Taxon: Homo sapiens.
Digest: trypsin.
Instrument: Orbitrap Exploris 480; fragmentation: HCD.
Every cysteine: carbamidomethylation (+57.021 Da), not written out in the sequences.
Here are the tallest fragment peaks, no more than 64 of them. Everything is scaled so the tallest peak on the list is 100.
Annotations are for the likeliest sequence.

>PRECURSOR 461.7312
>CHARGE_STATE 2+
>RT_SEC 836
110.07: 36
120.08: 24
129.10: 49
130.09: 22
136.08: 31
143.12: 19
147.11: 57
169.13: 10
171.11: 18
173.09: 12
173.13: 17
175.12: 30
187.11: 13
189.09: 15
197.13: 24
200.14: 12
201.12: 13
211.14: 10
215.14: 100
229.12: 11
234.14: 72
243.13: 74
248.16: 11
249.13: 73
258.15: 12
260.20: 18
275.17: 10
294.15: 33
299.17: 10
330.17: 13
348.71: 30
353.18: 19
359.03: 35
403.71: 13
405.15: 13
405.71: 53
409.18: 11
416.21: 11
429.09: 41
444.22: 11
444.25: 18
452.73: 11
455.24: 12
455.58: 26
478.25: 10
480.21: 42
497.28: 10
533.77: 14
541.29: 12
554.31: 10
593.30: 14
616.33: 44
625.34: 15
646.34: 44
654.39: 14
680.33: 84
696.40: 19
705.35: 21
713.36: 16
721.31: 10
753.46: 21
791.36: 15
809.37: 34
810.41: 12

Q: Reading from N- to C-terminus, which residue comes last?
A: That is lysine (K).

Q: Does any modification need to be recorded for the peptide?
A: Yes. Modification(s): oxidation on M7.

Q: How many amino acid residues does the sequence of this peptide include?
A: It has 8 residues.

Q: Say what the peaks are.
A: 147.11 -> y1 +K, 294.15 -> y2 +M(ox), 409.18 -> y3 +D, 480.21 -> y4 +A, 593.30 -> y5 +I, 680.33 -> y6 +S, 809.37 -> y7 +E, 243.13 -> b2 +LE, 330.17 -> b3 +S, 129.10 -> y1-H2O, 130.09 -> y1-NH3, 416.21 -> y4-CH4SO, 616.33 -> y6-CH4SO, 791.36 -> y7-H2O, 215.14 -> a2, 452.73 -> parent-H2O(2+)

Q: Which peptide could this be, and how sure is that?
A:
1. LESIADM(ox)K [almost certain]

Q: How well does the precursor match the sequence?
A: The error is +0.1 ppm relative to the theoretical m/z of 461.7311.

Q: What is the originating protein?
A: Vacuolar protein sorting-associated protein 45 (VPS45, Q9NRW7), residues 305 to 312.

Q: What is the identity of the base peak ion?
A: The ion a2 accounts for m/z 215.14: the first 2 residues (LE), charge 1+, minus CO.